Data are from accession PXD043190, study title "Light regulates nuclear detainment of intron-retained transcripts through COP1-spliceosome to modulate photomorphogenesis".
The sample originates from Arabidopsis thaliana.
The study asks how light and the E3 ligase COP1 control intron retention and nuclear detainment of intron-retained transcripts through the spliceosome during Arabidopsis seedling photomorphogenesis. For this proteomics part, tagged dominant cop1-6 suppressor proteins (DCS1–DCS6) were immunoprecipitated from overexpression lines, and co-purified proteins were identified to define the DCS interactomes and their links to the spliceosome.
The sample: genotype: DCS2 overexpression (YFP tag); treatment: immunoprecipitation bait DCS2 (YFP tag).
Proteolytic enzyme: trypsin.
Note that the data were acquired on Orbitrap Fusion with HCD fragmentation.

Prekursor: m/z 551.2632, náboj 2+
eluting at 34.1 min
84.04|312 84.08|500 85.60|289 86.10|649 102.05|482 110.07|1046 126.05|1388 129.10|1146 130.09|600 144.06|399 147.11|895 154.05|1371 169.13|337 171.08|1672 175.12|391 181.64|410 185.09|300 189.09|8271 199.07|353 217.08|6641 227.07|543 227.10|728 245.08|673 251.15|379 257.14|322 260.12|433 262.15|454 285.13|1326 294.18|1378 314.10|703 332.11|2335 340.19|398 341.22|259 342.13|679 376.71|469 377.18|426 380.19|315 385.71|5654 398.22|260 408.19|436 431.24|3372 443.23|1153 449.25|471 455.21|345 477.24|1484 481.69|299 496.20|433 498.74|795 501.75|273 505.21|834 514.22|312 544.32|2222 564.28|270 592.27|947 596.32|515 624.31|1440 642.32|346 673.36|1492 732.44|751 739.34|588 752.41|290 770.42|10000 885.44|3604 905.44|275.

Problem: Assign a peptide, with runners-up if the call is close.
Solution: SEDPEIHFK 0.99

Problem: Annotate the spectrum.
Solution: y1 = 147.11, y2 = 294.18, y3 = 431.24, y4 = 544.32, y5 = 673.36, y6 = 770.42, y6^2+ = 385.71, y7 = 885.44, y7^2+ = 443.23, b2 = 217.08, b3 = 332.11, y1-H2O = 129.10, y1-NH3 = 130.09, y6-H2O = 752.41, y6-H2O^2+ = 376.71, y8-H2O^2+ = 498.74, b2-H2O = 199.07, b3-H2O = 314.10, a2 = 189.09, int ED-H2O = 227.07, int PE = 227.10, int ED = 245.08, int IH = 251.15, int HF-CO = 257.14, int HF = 285.13, int PEI = 340.19, int EDP = 342.13, int EIH = 380.19, int IHF = 398.22, int DPEI = 455.21, int PEIH = 477.24, int PEIHF = 624.31, imm(E-H2O) = 84.04, imm(K-NH3) = 84.08, imm(L/I) = 86.10, imm(E) = 102.05, imm(H) = 110.07